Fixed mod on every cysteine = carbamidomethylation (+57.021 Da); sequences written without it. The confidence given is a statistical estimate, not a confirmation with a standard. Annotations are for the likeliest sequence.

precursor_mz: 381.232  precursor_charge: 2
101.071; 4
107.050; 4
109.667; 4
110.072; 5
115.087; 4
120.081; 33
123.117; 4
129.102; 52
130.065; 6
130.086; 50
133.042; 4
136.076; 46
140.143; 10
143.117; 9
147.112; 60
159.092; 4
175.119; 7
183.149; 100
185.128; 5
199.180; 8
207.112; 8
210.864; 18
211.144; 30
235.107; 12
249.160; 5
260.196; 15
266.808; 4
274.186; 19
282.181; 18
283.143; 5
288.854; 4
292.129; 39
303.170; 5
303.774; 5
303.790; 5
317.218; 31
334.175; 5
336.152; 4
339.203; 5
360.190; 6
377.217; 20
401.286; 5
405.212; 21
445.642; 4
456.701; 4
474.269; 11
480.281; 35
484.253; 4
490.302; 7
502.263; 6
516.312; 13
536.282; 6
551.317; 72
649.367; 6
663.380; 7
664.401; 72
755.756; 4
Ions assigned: [(147.11, "y1"), (260.20, "y2"), (317.22, "y3"), (480.28, "y4"), (551.32, "y5"), (664.40, "y6"), (211.14, "b2"), (282.18, "b3"), (502.26, "b5"), (129.10, "y1-H2O"), (130.09, "y1-NH3"), (484.25, "b5-H2O"), (183.15, "a2"), (474.27, "a5"), (185.13, "IA internal"), (207.11, "AY-CO internal"), (235.11, "AY internal"), (292.13, "AYG internal"), (334.18, "YGI internal"), (405.21, "IAYG internal"), (136.08, "Imm-Y")]
Candidates, best first:
#1 PIAYGIK (prob. 95%)
Formula: C37H60N8O9
Intensity explained: 72%
Cleavages seen: 6 of 6
Neutral mass: 760.449 Da

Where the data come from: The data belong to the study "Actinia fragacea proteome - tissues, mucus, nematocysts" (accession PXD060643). Organism of origin: Actinia fragacea. Cleavage enzyme: trypsin. The instrument was Q Exactive HF.